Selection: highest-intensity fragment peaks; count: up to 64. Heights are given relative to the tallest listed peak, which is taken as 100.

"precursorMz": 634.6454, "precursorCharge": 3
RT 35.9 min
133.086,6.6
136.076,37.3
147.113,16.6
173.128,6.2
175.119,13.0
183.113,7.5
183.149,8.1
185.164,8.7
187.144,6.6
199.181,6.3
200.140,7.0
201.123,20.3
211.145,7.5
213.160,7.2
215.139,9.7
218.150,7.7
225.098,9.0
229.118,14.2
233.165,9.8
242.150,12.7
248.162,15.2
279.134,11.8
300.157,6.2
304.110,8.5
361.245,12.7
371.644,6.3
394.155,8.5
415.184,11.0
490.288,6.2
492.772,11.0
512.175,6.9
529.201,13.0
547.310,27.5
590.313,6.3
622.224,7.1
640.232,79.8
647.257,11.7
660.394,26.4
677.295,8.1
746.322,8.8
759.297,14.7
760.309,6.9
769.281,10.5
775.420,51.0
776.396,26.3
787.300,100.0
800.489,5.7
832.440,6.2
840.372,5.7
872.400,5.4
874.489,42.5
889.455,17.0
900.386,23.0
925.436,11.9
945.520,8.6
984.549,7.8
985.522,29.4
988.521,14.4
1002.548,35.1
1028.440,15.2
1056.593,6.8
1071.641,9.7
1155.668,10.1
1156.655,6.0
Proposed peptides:
  SHDDGQFIQVDLGEITK (confidence 0.99)
Formula: C82H128N22O30
Monoisotopic mass: 1900.9167 Da
Mass error: -1.2 ppm
From protein: F5/8 type C domain-containing protein (PMEA_00001637, A0AAU9WC68)
Protein positions: 1012-1028
Observed mass: 1900.914 Da
Residues the ladder does not order: S1-H2, D3-G5
Explained peaks: y1 147.113 | int. IT-CO 187.144 | int. DL-CO 201.123 | int. IT 215.139 | b2 225.098 | int. DL 229.118 | int. IQ 242.150 | y2 248.162 | int. LGE 300.157 | y3 361.245 | b7^2+ 394.155 | int. DLGE 415.184 | y4 490.288 | y9-H2O^2+ 492.772 | b5 512.175 | y5 547.310 | b6-H2O 622.224 | b6 640.232 | y6 660.394 | y7 775.420 | b7 787.300 | y8 874.489 | b8 900.386 | y9-NH3 985.522 | y9 1002.548 | b9 1028.440

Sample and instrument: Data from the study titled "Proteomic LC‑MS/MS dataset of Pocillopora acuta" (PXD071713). Sample from Pocillopora acuta. Sample details: material: whole larvae (pool of 10); time: stage 4 settler. The digestion used trypsin. The mass spectrometer used was Q Exactive HF, with HCD as the fragmentation method.